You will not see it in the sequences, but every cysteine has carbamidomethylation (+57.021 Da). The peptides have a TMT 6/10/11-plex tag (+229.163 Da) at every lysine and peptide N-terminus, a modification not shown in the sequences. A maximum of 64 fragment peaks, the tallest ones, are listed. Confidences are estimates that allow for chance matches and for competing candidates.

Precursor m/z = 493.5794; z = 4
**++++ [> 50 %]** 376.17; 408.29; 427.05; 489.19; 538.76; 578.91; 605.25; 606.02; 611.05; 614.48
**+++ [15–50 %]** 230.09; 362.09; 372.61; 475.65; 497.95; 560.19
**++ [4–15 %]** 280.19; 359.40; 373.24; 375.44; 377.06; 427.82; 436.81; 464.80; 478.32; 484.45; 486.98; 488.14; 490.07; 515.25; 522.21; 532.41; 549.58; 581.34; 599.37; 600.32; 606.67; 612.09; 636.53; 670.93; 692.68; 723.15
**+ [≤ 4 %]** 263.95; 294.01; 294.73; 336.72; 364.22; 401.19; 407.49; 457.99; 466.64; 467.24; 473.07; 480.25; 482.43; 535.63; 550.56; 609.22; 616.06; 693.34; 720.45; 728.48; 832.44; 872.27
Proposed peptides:
* KLDIGLELVRK	very high
Modified residues: only the fixed ones | Mass error: +1.2 ppm | Matched intensity: 37% | Backbone bonds with an ion: 6 of 10 | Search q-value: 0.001 | Protein: Tudor and KH domain-containing protein (Tdrkh, Q80VL1) | Residues: 479-489
Annotation: y1 at 376.17, y2 at 532.41, y4(2+) at 373.24, y8(2+) at 578.91, y9(2+) at 636.53, b3(2+) at 408.29, b7(2+) at 614.48, b8(2+) at 670.93, b9(2+) at 720.45, b5-18(2+) at 484.45, p-18(4+) at 489.19, y1+i at 377.06

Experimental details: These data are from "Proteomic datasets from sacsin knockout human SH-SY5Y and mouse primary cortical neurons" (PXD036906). Sample: Mus musculus. Proteins were digested with trypsin. Fragmentation | CID. Fragments were measured at unit resolution, so match them within 0.5 m/z.